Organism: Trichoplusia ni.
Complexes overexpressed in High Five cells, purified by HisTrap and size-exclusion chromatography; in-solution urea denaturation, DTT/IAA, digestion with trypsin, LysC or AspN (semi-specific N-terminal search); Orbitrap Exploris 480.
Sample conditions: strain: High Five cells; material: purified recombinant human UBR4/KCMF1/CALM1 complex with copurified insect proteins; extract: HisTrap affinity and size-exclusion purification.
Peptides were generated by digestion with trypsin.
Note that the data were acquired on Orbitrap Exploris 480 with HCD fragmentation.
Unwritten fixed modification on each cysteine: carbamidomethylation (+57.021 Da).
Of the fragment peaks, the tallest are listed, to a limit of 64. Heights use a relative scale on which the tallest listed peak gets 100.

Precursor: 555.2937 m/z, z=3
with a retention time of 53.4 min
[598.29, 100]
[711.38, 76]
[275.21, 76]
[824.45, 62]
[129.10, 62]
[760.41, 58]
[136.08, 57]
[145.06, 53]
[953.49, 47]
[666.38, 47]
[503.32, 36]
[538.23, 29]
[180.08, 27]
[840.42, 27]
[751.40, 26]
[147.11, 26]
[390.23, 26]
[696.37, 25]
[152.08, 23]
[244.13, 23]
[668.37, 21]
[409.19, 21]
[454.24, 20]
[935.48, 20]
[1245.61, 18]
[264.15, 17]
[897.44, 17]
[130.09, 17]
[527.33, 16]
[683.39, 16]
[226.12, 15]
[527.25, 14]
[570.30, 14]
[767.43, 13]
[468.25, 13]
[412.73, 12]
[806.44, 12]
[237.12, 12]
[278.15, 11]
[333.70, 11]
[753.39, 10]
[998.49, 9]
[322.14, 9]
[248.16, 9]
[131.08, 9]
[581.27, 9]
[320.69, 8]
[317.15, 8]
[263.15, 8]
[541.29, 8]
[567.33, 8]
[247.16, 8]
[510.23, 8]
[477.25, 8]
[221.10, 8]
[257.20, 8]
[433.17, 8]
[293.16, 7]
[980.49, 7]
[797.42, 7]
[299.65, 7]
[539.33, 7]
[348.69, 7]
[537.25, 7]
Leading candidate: (+43.01)-TPREAIEGTYIDKK - 0.90
Chemical formula: C72H118N20O25; Theoretical neutral mass: 1662.8577 Da; Error: +0.9 ppm; Share of listed intensity explained: 76%; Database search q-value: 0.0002; Measured neutral mass: 1662.859 Da; Order not fixed by the main ion series: P2-E4
Fragment assignments:
[598.29, 100] <b5>
[711.38, 76] <b6>
[275.21, 76] <y2>
[824.45, 62] <y7>
[129.10, 62] <y1-18>
[760.41, 58] <y13^2>
[136.08, 57] <imm. Y>
[145.06, 53] <b1>
[953.49, 47] <y8>
[666.38, 47] <y5>
[503.32, 36] <y4>
[538.23, 29] <n/a>
[180.08, 27] <n/a>
[840.42, 27] <b7>
[751.40, 26] <y13-18^2>
[147.11, 26] <y1>
[390.23, 26] <y3>
[696.37, 25] <internal PREAIE>
[152.08, 23] <n/a>
[244.13, 23] <internal DK>
[668.37, 21] <n/a>
[409.19, 21] <n/a>
[454.24, 20] <internal PREA>
[935.48, 20] <y8-18>
[1245.61, 18] <n/a>
[264.15, 17] <n/a>
[897.44, 17] <b8>
[130.09, 17] <y1-17>
[527.33, 16] <n/a>
[683.39, 16] <a6>
[226.12, 15] <n/a>
[527.25, 14] <b4>
[570.30, 14] <a5>
[767.43, 13] <y6>
[468.25, 13] <y8-18^2>
[412.73, 12] <y7^2>
[806.44, 12] <y7-18>
[237.12, 12] <n/a>
[278.15, 11] <n/a>
[333.70, 11] <y5^2>
[753.39, 10] <n/a>
[998.49, 9] <b9>
[322.14, 9] <internal GTY>
[248.16, 9] <n/a>
[131.08, 9] <n/a>
[581.27, 9] <n/a>
[320.69, 8] <n/a>
[317.15, 8] <n/a>
[263.15, 8] <n/a>
[541.29, 8] <n/a>
[567.33, 8] <internal PREAI>
[247.16, 8] <n/a>
[510.23, 8] <b4-17>
[477.25, 8] <y8^2>
[221.10, 8] <n/a>
[257.20, 8] <y2-18>
[433.17, 8] <n/a>
[293.16, 7] <n/a>
[980.49, 7] <b9-18>
[797.42, 7] <n/a>
[299.65, 7] <b5^2>
[539.33, 7] <n/a>
[348.69, 7] <n/a>
[537.25, 7] <n/a>